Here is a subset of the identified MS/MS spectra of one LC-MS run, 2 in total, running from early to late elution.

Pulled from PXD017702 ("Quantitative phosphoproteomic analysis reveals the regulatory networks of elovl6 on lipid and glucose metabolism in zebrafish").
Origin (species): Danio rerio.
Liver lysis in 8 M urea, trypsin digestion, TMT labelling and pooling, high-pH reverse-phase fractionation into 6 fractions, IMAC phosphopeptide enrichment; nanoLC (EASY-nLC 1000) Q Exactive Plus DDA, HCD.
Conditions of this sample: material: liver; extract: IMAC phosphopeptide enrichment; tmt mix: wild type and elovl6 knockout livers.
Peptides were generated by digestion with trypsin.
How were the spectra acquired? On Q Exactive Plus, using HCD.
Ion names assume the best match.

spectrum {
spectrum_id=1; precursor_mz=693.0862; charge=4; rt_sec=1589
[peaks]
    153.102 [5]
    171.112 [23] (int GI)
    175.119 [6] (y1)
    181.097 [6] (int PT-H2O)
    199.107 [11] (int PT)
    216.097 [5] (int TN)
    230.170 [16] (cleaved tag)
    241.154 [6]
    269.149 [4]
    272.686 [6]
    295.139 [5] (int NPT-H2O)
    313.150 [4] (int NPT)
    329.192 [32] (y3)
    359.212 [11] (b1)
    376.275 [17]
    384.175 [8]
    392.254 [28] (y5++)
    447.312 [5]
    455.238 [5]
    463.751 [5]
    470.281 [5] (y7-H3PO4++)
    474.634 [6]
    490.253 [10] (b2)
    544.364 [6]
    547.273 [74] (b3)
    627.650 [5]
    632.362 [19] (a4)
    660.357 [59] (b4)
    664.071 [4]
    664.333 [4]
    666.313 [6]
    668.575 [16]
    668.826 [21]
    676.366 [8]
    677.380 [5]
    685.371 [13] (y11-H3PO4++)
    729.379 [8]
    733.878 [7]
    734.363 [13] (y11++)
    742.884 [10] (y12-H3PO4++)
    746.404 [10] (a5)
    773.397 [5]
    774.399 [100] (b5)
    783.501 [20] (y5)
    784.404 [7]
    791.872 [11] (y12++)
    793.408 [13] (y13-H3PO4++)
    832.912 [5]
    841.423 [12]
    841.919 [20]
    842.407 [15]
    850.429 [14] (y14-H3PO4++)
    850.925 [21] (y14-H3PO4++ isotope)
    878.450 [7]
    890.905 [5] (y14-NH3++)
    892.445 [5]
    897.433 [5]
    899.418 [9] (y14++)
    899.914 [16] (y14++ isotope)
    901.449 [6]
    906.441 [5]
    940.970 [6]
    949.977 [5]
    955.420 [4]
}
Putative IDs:
* [+229.1629]-EMGINPTNTDSNTQSS[+79.9663]PK[+229.1629]PGR (prob. 85%)
* [+229.1629]-EMGINPTNTDSNTQS[+79.9663]SPK[+229.1629]PGR (prob. 15%)
The doubt is over which residue is modified.
Protein match: Drebrin-like b (dbnlb, F1QIB3)

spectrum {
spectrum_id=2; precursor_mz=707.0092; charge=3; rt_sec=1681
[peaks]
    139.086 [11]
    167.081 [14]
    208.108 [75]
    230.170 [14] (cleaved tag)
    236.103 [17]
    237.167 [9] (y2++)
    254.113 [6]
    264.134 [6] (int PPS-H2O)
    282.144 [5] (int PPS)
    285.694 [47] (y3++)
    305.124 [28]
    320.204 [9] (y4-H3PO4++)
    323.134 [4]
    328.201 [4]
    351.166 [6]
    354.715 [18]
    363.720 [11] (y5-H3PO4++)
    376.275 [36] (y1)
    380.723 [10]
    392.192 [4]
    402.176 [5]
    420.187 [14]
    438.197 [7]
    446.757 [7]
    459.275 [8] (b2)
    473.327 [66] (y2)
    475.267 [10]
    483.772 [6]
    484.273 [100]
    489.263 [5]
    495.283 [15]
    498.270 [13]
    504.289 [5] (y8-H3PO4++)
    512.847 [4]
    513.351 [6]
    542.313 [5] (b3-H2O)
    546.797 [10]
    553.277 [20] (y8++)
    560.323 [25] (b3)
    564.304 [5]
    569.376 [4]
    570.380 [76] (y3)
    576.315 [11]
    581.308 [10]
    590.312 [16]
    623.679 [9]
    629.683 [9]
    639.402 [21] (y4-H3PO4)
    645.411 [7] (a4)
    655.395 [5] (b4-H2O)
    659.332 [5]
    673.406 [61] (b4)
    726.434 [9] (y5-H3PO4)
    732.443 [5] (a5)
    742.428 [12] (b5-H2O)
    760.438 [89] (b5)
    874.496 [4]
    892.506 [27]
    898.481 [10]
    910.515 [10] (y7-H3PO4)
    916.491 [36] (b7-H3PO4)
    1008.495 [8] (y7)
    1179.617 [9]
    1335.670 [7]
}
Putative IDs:
* [+229.1629]-TQTLSSS[+79.9663]PPSSS[+79.9663]PPK[+229.1629] (prob. 90%)
* [+229.1629]-TQTLSS[+79.9663]SPPSSS[+79.9663]PPK[+229.1629] (prob. 10%)
The doubt is over which residue is modified.
Protein match: Constitutive coactivator of PPAR-gamma-like protein 2 (fam120c, E9QJ40)